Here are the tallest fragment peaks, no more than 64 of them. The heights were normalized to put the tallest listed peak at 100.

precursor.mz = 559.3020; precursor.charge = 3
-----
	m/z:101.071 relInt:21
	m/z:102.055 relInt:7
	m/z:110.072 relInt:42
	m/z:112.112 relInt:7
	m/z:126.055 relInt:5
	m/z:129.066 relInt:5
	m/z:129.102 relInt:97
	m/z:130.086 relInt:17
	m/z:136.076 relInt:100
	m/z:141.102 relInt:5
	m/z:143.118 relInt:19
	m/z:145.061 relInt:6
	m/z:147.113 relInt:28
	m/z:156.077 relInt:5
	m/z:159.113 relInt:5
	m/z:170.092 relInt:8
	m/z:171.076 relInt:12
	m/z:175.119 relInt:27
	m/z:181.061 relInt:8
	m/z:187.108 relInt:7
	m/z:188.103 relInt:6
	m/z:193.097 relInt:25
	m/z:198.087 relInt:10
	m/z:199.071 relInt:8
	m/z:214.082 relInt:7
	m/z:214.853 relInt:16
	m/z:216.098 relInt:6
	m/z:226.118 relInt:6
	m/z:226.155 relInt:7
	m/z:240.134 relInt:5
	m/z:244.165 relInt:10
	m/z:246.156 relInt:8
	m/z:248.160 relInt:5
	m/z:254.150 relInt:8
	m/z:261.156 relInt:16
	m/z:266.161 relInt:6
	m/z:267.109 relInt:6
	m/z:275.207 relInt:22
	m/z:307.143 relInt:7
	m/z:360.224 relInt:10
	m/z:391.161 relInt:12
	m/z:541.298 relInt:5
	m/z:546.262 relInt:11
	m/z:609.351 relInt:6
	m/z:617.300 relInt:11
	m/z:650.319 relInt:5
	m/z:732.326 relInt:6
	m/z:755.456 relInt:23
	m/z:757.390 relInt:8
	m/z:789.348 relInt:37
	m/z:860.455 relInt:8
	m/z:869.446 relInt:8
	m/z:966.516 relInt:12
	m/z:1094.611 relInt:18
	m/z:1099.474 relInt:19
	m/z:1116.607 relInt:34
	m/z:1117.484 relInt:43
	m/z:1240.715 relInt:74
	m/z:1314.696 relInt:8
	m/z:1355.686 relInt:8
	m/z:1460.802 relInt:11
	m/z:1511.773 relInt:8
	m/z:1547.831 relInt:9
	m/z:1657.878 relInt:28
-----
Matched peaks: 147.113 [y1], 275.207 [y2], 1240.715 [y11], 1460.802 [y13], 1547.831 [y14], 216.098 [b2], 129.102 [y1-H2O], 130.086 [y1-NH3], 198.087 [b2-H2O], 199.071 [b2-NH3], 1511.773 [b14-H2O], 101.071 [a1], 188.103 [a2], 110.072 [Imm-H], 136.076 [Imm-Y]
Putative IDs:
1. QSGYGGQTKPIFHKK: 90%
Modifications: none | Formula: C76H118N22O21 | Calculated mass: 1674.8842 Da | Precursor mass error: -0.0 ppm | Matched intensity: 44% | Cleavages seen: 5 of 14 | From protein: 60S ribosomal protein L44-like (LOC104219623, A0A1U7VKU7) | Observed mass: 1674.884 Da | Order not fixed by the main ion series: G3-Y4, G5-H13

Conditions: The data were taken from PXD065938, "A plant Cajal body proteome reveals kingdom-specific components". Biological source: Nicotiana benthamiana. Experimental condition: material: leaf; extract: streptavidin-enriched biotinylated proteins; treatment: biotin labelling; method: Q Exactive HF, top7; pooled peak list. Protein digestion was performed with trypsin. The software merged each recognised isotope cluster into one peak at charge 1.